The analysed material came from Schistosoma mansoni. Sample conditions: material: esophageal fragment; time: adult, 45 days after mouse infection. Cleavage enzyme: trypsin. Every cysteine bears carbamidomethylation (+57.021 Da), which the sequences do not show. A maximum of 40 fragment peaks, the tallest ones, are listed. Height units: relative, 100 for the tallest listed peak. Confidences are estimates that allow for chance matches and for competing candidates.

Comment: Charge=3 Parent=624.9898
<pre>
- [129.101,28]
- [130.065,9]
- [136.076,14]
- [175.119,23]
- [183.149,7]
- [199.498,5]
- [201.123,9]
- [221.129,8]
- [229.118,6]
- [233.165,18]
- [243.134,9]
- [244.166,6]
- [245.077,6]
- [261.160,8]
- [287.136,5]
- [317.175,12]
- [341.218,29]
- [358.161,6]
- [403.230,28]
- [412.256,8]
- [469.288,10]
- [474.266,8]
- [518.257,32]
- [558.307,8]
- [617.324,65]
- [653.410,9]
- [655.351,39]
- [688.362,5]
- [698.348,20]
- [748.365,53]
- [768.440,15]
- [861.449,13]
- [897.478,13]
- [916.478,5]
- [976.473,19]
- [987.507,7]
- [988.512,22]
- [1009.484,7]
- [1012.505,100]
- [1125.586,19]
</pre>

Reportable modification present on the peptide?
No, none.

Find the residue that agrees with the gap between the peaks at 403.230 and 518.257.
A difference of 115.027 is observed; it matches aspartate (D), residue mass 115.027.

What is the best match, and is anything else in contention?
{"ARLQGELEDLMVDVER": 0.99}

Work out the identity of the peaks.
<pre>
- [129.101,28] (n/a)
- [130.065,9] (n/a)
- [136.076,14] (n/a)
- [175.119,23] (y(1))
- [183.149,7] (n/a)
- [199.498,5] (n/a)
- [201.123,9] (int(DL-CO))
- [221.129,8] (n/a)
- [229.118,6] (int(DL))
- [233.165,18] (n/a)
- [243.134,9] (int(EL))
- [244.166,6] (n/a)
- [245.077,6] (int(ED))
- [261.160,8] (n/a)
- [287.136,5] (y(2)-NH3)
- [317.175,12] (n/a)
- [341.218,29] (n/a)
- [358.161,6] (int(LED))
- [403.230,28] (y(3))
- [412.256,8] (n/a)
- [469.288,10] (b(4))
- [474.266,8] (n/a)
- [518.257,32] (y(4))
- [558.307,8] (n/a)
- [617.324,65] (y(5))
- [653.410,9] (n/a)
- [655.351,39] (b(6))
- [688.362,5] (n/a)
- [698.348,20] (n/a)
- [748.365,53] (y(6))
- [768.440,15] (b(7))
- [861.449,13] (y(7))
- [897.478,13] (b(8))
- [916.478,5] (n/a)
- [976.473,19] (y(8))
- [987.507,7] (n/a)
- [988.512,22] (n/a)
- [1009.484,7] (n/a)
- [1012.505,100] (b(9))
- [1125.586,19] (b(10))
</pre>

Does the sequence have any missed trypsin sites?
1 altogether: after R2.

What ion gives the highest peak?
Peak m/z 1012.505 -> b(9): the first 9 residues (ARLQGELED), charge 1+.

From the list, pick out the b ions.
b4, b6, b7, b8, b9 and b10.

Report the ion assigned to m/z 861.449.
At m/z 861.449: y(7), corresponding to the last 7 residues (LMVDVER), charge 1+.